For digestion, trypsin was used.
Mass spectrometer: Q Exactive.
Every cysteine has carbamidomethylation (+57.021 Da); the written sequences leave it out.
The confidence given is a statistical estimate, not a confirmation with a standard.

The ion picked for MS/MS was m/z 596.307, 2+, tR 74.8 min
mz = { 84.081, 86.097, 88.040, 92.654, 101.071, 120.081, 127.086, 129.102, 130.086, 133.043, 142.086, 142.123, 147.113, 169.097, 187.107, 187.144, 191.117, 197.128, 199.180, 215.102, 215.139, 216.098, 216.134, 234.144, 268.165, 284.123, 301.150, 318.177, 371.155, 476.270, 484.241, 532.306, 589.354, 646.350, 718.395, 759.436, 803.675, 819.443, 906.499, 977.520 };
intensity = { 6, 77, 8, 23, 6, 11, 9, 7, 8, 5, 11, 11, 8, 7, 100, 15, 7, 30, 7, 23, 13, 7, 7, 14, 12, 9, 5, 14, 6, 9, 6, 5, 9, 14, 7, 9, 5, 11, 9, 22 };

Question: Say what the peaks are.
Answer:
| m/z | ion |
|---|---|
| 147.113 | y1 +K |
| 234.144 | y2 +S |
| 476.270 | y4 +LE |
| 589.354 | y5 +L |
| 718.395 | y6 +E |
| 819.443 | y7 +T |
| 977.520 | y9 +SA |
| 215.102 | b2 +DV |
| 129.102 | y1-H2O |
| 130.086 | y1-NH3 |
| 216.134 | y2-H2O |
| 284.123 | b3-H2O |
| 88.040 | a1 |
| 187.107 | a2 |
| 84.081 | immonium K-NH3 |
| 86.097 | immonium L/I |

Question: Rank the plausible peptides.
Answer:
1. DVSATELLESK	almost certain

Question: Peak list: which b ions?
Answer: b2.

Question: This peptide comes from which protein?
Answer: Epiplakin 1 (EPPK1, A0A671YTV5), residues 1510 to 1520.

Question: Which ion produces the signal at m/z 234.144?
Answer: m/z 234.144: y2, the last 2 residues (SK), charge 1+.